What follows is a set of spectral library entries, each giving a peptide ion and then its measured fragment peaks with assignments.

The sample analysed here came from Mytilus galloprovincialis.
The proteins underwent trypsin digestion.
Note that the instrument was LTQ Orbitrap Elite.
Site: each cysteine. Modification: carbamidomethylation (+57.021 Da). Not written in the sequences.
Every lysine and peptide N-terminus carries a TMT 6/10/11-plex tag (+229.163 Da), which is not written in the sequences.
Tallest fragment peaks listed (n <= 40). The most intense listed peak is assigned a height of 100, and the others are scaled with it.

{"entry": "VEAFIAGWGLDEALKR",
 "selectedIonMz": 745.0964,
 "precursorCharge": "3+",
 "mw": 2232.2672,
 "mz": [120.081, 159.092, 175.119, 188.160, 201.087, 230.170, 248.181, 253.242, 253.255, 255.248, 255.261, 257.268, 259.262, 259.274, 261.269, 300.155, 301.244, 329.238, 351.312, 430.286, 458.281, 515.351, 529.318, 648.391, 676.387, 699.469, 716.497, 761.473, 789.470, 845.539, 860.506, 917.529, 1113.648, 1130.677, 1316.743, 1373.776, 1444.808, 1557.885, 1704.948, 2233.266],
 "ab": [30, 44, 33, 11, 8, 90, 23, 46, 43, 54, 61, 78, 80, 80, 100, 7, 26, 19, 7, 8, 32, 8, 51, 19, 78, 7, 8, 8, 23, 15, 14, 21, 12, 18, 11, 27, 47, 8, 7, 8],
 "ann": ["immonium F", "immonium W", "y1+", "", "int. EA", "whole tag", "", "", "", "", "", "", "", "", "", "", "a1+", "b1+", "", "a2+", "b2+", "y2-NH3+", "b3+", "a4+", "b4+", "y4-NH3+", "y4+", "a5+", "b5+", "y5+", "b6+", "b7+", "y8-NH3+", "y8+", "y9+", "y10+", "y11+", "y12+", "y13+", "prec+"]}
Confidence in the match: almost certain, 99%

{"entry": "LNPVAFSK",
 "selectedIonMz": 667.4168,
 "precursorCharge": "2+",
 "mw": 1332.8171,
 "mz": [110.071, 120.080, 136.076, 159.091, 169.097, 169.133, 175.119, 186.153, 188.160, 212.103, 229.167, 230.170, 248.181, 251.247, 253.254, 257.255, 257.267, 259.262, 261.268, 268.166, 273.213, 301.207, 315.259, 343.254, 349.305, 376.275, 414.291, 429.303, 457.296, 463.308, 610.375, 625.422, 653.417, 681.412, 724.455, 855.543, 877.531, 1051.839, 1176.690, 1307.783],
 "ab": [11, 9, 7, 4, 4, 6, 6, 8, 5, 3, 6, 100, 18, 45, 85, 75, 51, 63, 74, 4, 5, 6, 17, 20, 4, 19, 3, 6, 20, 13, 7, 6, 5, 19, 4, 4, 15, 4, 4, 4],
 "ann": ["", "immonium F", "", "", "", "", "", "", "", "", "", "whole tag", "", "", "", "", "", "", "", "int. PVA", "", "", "a1+", "b1+", "", "y1+", "", "a2+", "b2+", "y2+", "y3+", "a4+", "b4+", "y4+", "b5+", "", "y6+", "", "", ""]}
Confidence in the match: almost certain, 99%

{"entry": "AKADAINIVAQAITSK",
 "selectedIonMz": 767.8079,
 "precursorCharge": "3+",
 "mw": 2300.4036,
 "mz": [101.071, 110.071, 120.081, 175.119, 200.103, 228.134, 230.170, 248.181, 253.241, 253.254, 255.248, 255.261, 257.255, 259.262, 259.274, 261.268, 271.140, 376.276, 463.308, 564.355, 571.350, 677.438, 677.926, 689.411, 748.476, 844.528, 859.510, 876.535, 915.567, 947.571, 986.566, 1000.651, 1028.648, 1046.635, 1098.688, 1114.699, 1142.692, 1227.776, 1255.773, 1425.876],
 "ab": [2, 4, 2, 2, 5, 2, 23, 5, 25, 22, 18, 19, 15, 14, 14, 18, 5, 9, 14, 26, 2, 16, 3, 2, 14, 40, 3, 6, 24, 11, 4, 14, 23, 5, 3, 14, 100, 10, 24, 3],
 "ann": ["immonium Q", "", "", "", "int. AQ", "int. IN", "whole tag", "", "", "", "", "", "", "", "", "", "int. AQA", "y1+", "y2+", "y3+", "", "y4+", "b9++", "", "y5+", "b4+", "y6-NH3+", "y6+", "b5+", "y7+", "", "a6+", "b6+", "y8+", "", "a7+", "b7+", "a8+", "b8+", "b10+"]}
Confidence in the match: almost certain, 99%

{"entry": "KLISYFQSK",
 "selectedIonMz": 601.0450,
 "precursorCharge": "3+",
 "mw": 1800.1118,
 "mz": [110.071, 120.080, 136.076, 175.118, 188.160, 199.108, 208.097, 227.102, 230.170, 248.180, 251.247, 253.241, 253.254, 257.255, 257.267, 259.262, 259.274, 261.268, 263.275, 280.219, 376.275, 429.301, 432.313, 463.307, 574.336, 587.428, 591.366, 672.520, 700.509, 738.435, 785.600, 813.592, 821.995, 872.639, 900.626, 988.522, 1035.701, 1085.761, 1486.842, 1487.869],
 "ab": [15, 15, 13, 4, 5, 4, 24, 6, 72, 39, 66, 58, 59, 71, 63, 88, 66, 100, 4, 5, 19, 5, 4, 18, 4, 18, 11, 16, 23, 10, 8, 14, 4, 9, 13, 6, 11, 6, 6, 6],
 "ann": ["", "immonium F", "immonium Y", "", "", "", "", "", "whole tag", "", "", "", "", "", "", "", "", "", "", "", "y1+", "", "", "y2+", "y3-NH3+", "b1+", "y3+", "a2+", "b2+", "y4+", "a3+", "b3+", "", "", "b4+", "y6+", "", "", "", ""]}
Confidence in the match: almost certain, 99%